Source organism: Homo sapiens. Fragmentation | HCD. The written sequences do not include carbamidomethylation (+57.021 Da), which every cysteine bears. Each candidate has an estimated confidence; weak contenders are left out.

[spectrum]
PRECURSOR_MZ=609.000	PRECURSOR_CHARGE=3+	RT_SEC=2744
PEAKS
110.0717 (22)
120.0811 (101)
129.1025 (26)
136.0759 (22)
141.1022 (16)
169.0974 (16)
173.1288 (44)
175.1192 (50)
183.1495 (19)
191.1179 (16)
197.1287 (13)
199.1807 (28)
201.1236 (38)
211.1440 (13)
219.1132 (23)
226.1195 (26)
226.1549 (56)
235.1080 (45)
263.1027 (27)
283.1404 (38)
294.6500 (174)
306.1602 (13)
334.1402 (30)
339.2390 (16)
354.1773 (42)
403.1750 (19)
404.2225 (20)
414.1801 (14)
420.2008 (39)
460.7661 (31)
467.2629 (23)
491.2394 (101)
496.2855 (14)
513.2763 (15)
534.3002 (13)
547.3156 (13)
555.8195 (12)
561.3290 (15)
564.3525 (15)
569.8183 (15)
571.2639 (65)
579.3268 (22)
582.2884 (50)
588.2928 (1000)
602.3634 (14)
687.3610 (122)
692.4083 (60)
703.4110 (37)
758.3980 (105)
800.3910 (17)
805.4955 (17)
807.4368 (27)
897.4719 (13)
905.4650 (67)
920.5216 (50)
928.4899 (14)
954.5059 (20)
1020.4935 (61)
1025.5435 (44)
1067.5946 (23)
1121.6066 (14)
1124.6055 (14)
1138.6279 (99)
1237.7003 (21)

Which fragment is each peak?
175.1192	y1 +R
306.1602	y2 +M
420.2008	y3 +N
491.2394	y4 +A
588.2928	y5 +P
294.6500	y5++
687.3610	y6 +V
758.3980	y7 +A
905.4650	y8 +F
1020.4935	y9 +D
211.1440	b2 +LP
339.2390	b3 +K
564.3525	b5 +PQ
692.4083	b6 +Q
805.4955	b7 +I
920.5216	b8 +D
460.7661	b8++
1067.5946	b9 +F
534.3002	b9++
1138.6279	b10 +A
569.8183	b10++
1237.7003	b11 +V
403.1750	y3-NH3
571.2639	y5-NH3
1121.6066	b10-NH3
183.1495	a2
141.1022	internal PA-CO
169.0974	internal PA
191.1179	internal FA-CO
197.1287	internal VP
219.1132	internal FA
226.1195	internal PQ
226.1549	internal PK
235.1080	internal DF-CO
263.1027	internal DF
283.1404	internal PAN
334.1402	internal DFA
354.1773	internal PQQ
414.1801	internal PANM
467.2629	internal PQQI
579.3268	internal PKPQQ
582.2884	internal PQQID
120.0811	F immonium

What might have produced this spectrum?
LPKPQQIDFAVPANMR
Conf.: 0.99
Other possibilities: -

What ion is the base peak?
The peak at m/z 588.2928 belongs to y5, i.e. the last 5 residues (PANMR), charge 1+.

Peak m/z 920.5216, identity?
The peak at m/z 920.5216 comes from b8, that is, the first 8 residues (LPKPQQID), charge 1+.